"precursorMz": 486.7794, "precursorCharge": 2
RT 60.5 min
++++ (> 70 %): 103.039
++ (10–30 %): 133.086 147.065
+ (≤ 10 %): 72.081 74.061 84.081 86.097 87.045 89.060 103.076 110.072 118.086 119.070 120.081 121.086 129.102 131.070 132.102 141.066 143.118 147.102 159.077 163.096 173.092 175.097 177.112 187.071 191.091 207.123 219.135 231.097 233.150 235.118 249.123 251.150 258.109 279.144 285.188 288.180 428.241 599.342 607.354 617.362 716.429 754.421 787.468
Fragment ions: 118.086 -> y1 +V; 219.135 -> y2 +T; 607.354 -> b5; 754.421 -> b6 +F; 428.241 -> b7 2+ +T; 72.081 -> imm V; 74.061 -> imm T; 84.081 -> imm K-NH3; 86.097 -> imm L/I; 110.072 -> imm H; 120.081 -> imm F
Top hit: KEHLVFTV (90%)
Chemical formula: C46H73N11O12
Precursor error: +0.2 ppm
Matched intensity: 11%
Cleavages seen: 3 of 7
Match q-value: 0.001
From protein: Mucosa-associated lymphoid tissue lymphoma translocation protein 1 (MALT1, Q9UDY8)
Position in protein: 679-686
Species: Homo sapiens
Precursor neutral mass: 971.544 Da
Stretches of unproven order: K1-V5

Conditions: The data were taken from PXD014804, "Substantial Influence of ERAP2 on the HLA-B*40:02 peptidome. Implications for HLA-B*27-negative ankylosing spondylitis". The sample material stems from Homo sapiens. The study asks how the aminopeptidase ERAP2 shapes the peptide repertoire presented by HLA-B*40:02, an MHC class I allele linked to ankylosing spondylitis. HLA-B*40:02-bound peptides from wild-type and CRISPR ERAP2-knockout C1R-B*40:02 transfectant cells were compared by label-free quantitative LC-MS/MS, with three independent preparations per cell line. The sample: strain: HMy2.C1R transfected with HLA-B*40:02; material: B lymphoblastoid cells; extract: HLA class I-bound peptides (W6/32 immunoaffinity, acid elution). Prep note: protease digestion skipped. Spectra were recorded on Q Exactive using HCD fragmentation.